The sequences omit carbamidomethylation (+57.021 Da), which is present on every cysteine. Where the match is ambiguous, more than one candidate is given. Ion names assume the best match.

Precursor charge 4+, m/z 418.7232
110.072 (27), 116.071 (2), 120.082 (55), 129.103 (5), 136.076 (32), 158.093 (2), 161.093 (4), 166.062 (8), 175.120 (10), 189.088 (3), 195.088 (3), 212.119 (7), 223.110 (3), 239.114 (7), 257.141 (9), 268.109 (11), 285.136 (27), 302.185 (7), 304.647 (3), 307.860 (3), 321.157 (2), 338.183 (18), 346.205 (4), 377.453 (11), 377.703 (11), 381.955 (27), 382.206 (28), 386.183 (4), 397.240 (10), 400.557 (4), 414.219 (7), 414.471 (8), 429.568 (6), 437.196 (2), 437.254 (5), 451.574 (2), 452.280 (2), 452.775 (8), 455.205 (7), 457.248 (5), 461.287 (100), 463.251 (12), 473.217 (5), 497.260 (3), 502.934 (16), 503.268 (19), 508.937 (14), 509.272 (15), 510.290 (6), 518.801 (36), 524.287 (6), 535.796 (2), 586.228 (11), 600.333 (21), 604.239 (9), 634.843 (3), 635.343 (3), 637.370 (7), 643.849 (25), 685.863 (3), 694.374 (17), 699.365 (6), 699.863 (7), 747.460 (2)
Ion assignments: 397.240 y6^2, 461.287 y7^2 +K, 307.860 y7^3, 518.801 y8^2 +D, 346.205 y8^3, 600.333 y9^2 +Y, 400.557 y9^3, 643.849 y10^2 +S, 429.568 y10^3, 694.374 y11^2 +T, 463.251 y11^3, 508.937 y12^3 +H, 381.955 y12^4, 386.183 b3 +FHT, 116.071 y2-NH3^2, 452.280 y7-H2O^2, 452.775 y7-NH3^2, 510.290 y8-NH3^2, 634.843 y10-H2O^2, 635.343 y10-NH3^2, 685.863 y11-NH3^2, 257.141 a2, 414.219 prec-H2O^4, 414.471 prec-NH3^4, 110.072 immonium H, 120.082 immonium F, 136.076 immonium Y, 382.206 y12^4 M+1, 509.272 y12^3 M+1
Top hit: FHTSYDKRYIIKT (80%)

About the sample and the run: The sample originates from Homo sapiens. Fragmentation by HCD.